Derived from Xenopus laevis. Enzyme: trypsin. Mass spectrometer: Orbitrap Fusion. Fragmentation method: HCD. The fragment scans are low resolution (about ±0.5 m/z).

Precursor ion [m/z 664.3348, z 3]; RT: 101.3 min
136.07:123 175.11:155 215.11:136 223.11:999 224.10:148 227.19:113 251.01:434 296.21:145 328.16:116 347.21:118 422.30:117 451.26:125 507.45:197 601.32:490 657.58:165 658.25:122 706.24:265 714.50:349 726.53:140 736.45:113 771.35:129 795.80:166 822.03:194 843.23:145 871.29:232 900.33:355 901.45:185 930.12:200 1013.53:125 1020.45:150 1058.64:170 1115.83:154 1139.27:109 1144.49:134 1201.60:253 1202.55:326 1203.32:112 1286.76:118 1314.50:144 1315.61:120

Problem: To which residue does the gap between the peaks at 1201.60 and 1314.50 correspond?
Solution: A difference of 112.90 is observed; it matches leucine or isoleucine (L/I), residue mass 113.08.

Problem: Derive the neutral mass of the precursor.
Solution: The expression (m/z − 1.00728) × 3 evaluates to 1989.983 Da.

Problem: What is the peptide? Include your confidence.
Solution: SYVTLLLGMLGHDEDATR (99%)

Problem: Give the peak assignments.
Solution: 223.11 -> a2, 601.32 -> y11(2+), 251.01 -> b2, 900.33 -> y8, 714.50 -> y13(2+), 706.24 -> y6, 1201.60 -> y11, 871.29 -> y16(2+), 507.45 -> y9(2+), 901.45 -> y8 13C, 175.11 -> y1, 843.23 -> y7, 296.21 -> y5(2+), 1314.50 -> y12, 1144.49 -> y10, 771.35 -> y14(2+), 1013.53 -> y9, 451.26 -> b4, 136.07 -> Y immonium, 1315.61 -> y12 13C, 347.21 -> y3, 422.30 -> y7(2+)